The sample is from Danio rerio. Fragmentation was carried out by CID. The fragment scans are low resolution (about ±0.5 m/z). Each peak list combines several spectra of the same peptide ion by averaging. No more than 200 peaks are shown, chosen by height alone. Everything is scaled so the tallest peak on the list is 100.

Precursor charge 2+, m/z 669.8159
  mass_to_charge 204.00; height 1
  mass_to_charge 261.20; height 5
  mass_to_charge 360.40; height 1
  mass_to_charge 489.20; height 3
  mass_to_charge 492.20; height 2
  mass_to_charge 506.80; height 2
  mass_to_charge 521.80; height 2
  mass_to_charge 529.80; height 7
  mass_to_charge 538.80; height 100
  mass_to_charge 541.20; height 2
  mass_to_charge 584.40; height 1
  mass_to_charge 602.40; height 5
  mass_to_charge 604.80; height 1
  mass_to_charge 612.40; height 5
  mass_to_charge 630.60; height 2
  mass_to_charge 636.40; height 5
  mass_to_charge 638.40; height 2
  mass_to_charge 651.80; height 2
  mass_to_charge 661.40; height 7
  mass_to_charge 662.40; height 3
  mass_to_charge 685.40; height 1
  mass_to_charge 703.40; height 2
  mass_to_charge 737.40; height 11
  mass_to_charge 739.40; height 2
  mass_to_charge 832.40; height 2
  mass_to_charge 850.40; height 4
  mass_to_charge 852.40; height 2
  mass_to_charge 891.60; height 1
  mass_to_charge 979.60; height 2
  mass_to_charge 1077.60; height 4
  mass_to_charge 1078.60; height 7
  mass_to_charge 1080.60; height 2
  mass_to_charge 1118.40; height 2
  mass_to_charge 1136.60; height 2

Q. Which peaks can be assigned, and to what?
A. 261.20 [y3 +GGK] | 636.40 [y6 +M[+15.9949]EV] | 737.40 [y7 +T] | 538.80 [y10^2 +PEL] | 612.40 [y11^2 +F] | 602.40 [b5] | 703.40 [b6 +T] | 1078.60 [b9 +M[+15.9949]EV] | 529.80 [y10-H2O^2] | 685.40 [b6-H2O]

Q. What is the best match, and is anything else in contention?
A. DFPELTM[+15.9949]EVGGK
Reliability: very high

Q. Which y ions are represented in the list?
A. y3, y6, y7, y10 and y11.

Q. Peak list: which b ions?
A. b5, b6 and b9.

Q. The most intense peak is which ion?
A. m/z 538.80 is assigned as y10^2, that is, the last 10 residues (PELTMEVGGK), charge 2+.

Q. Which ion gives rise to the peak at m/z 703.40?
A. The ion b6 gives the peak at m/z 703.40; it corresponds to the first 6 residues (DFPELT), charge 1+.